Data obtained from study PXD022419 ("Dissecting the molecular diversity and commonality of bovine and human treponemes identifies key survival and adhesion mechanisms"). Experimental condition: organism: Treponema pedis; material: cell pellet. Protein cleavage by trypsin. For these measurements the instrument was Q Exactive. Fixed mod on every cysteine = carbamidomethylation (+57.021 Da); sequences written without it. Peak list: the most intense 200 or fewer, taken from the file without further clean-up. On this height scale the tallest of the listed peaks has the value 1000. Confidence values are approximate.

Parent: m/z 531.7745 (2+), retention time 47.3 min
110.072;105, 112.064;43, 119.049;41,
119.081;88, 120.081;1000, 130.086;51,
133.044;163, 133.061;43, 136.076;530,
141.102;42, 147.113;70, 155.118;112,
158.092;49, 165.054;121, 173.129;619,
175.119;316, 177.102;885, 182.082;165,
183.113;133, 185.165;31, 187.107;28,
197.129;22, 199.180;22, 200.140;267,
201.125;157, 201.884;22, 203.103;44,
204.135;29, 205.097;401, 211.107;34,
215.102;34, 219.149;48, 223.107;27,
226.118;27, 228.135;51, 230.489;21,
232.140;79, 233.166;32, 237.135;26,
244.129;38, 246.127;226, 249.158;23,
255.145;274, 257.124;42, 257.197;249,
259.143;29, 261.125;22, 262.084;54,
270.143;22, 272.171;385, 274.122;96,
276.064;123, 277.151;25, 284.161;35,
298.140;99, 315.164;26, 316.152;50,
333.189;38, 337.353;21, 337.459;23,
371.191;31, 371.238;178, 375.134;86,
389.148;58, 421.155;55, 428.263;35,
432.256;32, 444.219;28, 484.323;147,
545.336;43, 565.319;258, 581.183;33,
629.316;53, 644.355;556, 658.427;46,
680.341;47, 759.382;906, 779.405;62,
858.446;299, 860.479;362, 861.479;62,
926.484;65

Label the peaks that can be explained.
immonium F: 120.081
immonium C(cam): 133.044
y1-NH3+: 158.092
y1+: 175.119
a2+: 177.102
internal VD-CO: 187.107
internal VP: 197.129
b2+: 205.097
internal VD: 215.102
internal CI-CO: 246.127
y2-NH3+: 255.145
y2+: 272.171
internal CI: 274.122
internal DC: 276.064
y6-H2O++: 371.191
y3+: 371.238
internal VDC: 375.134
internal DCI: 389.148
y4+: 484.323
y5+: 644.355
y6+: 759.382
y7+: 858.446

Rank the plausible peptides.
GFVDCIVPR
Posterior probability: 0.99
Other candidates: none

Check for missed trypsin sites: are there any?
No missed cleavages.

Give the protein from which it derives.
Acetyl-coenzyme A carboxylase carboxyl transferase subunit beta (accD, S6A8V7, Treponema pedis), residues 228 to 236.

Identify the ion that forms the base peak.
What appears at m/z 120.081 is immonium F, namely the immonium ion of phenylalanine.

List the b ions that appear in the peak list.
b2.